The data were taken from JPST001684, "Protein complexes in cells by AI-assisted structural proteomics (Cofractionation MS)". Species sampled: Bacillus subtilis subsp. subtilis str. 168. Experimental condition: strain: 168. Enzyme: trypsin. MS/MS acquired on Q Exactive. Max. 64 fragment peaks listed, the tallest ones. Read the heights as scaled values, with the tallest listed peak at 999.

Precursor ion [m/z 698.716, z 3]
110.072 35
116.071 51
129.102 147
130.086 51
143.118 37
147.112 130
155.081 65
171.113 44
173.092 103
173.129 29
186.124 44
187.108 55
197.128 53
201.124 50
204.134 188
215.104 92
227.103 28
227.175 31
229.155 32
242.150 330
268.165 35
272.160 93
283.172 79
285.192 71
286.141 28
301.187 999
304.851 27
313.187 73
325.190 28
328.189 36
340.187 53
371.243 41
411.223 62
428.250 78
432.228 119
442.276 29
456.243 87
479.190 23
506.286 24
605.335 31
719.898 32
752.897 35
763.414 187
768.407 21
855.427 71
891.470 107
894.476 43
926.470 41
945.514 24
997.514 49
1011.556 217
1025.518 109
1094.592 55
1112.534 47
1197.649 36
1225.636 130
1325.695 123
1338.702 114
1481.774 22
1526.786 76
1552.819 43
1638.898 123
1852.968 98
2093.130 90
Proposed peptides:
- AGLAE[+14.0157]ISLPARQPGSSIMPGK, highly likely, 90%
PTMs: methylation on E5; Theoretical neutral mass: 2093.1303 Da; Explained intensity: 58%; Bond coverage: 10 of 20; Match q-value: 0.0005; Source protein: Aspartate ammonia-lyase (ansB, P26899); Protein's organism: Bacillus subtilis; Measured neutral mass: 2093.126 Da; Order taken from the database: A1-L3, P9-I17
Fragment assignments:
110.072 35 n/a
116.071 51 n/a
129.102 147 y1-H2O
130.086 51 y1-NH3
143.118 37 int. GL-CO
147.112 130 y1
155.081 65 int. PG
171.113 44 int. GL
173.092 103 n/a
173.129 29 int. IS-CO
186.124 44 y2-H2O
187.108 55 y2-NH3
197.128 53 n/a
201.124 50 int. IS
204.134 188 y2
215.104 92 int. AE[+14.0157]
227.103 28 n/a
227.175 31 n/a
229.155 32 n/a
242.150 330 b3
268.165 35 n/a
272.160 93 n/a
283.172 79 n/a
285.192 71 a4
286.141 28 n/a
301.187 999 y3
304.851 27 n/a
313.187 73 b4
325.190 28 n/a
328.189 36 int. LAE[+14.0157]
340.187 53 n/a
371.243 41 n/a
411.223 62 n/a
428.250 78 a5
432.228 119 y4
442.276 29 n/a
456.243 87 b5
479.190 23 n/a
506.286 24 n/a
605.335 31 n/a
719.898 32 y14^2
752.897 35 n/a
763.414 187 y15^2
768.407 21 n/a
855.427 71 n/a
891.470 107 n/a
894.476 43 n/a
926.470 41 n/a
945.514 24 n/a
997.514 49 n/a
1011.556 217 n/a
1025.518 109 n/a
1094.592 55 n/a
1112.534 47 n/a
1197.649 36 n/a
1225.636 130 n/a
1325.695 123 y13
1338.702 114 n/a
1481.774 22 n/a
1526.786 76 n/a
1552.819 43 n/a
1638.898 123 y16
1852.968 98 n/a
2093.130 90 n/a